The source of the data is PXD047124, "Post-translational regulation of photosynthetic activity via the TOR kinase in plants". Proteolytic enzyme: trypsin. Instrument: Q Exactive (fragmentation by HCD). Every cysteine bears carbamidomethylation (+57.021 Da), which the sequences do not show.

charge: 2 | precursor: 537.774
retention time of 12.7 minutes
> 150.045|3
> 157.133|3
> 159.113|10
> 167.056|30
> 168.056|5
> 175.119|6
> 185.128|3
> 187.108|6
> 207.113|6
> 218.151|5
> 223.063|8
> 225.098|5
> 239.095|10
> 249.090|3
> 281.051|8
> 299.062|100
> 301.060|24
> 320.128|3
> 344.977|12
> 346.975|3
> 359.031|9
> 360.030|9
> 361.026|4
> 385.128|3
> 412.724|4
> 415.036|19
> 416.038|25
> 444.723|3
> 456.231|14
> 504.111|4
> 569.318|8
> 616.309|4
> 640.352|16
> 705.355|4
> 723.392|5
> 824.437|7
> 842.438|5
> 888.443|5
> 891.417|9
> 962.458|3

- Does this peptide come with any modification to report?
  Yes, oxidation on M4.

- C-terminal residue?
  Arginine, symbol R.

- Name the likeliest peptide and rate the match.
  1. SVTM[Oxidation]AIGSHR (near certain, 99%)

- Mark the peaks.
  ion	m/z
y1 +R	175.119
y4 +GSH	456.231
y5 +I	569.318
y6 +A	640.352
y8 +TM[Oxidation]	888.443
y8++	444.723
b2 +SV	187.108
y7-CH4SO	723.392
y8-CH4SO	824.437
y8-CH4SO++	412.724
a2	159.113

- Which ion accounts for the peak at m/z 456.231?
  m/z 456.231 is assigned as y4, that is, the last 4 residues (GSHR), charge 1+.

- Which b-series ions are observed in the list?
  b2.

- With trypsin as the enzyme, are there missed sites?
  No missed sites.

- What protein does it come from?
  Plasma membrane ATPase (LOC104245947, A0A1U7Y760, Nicotiana sylvestris), residues 300 to 309; number of other genes with the same peptide: 15.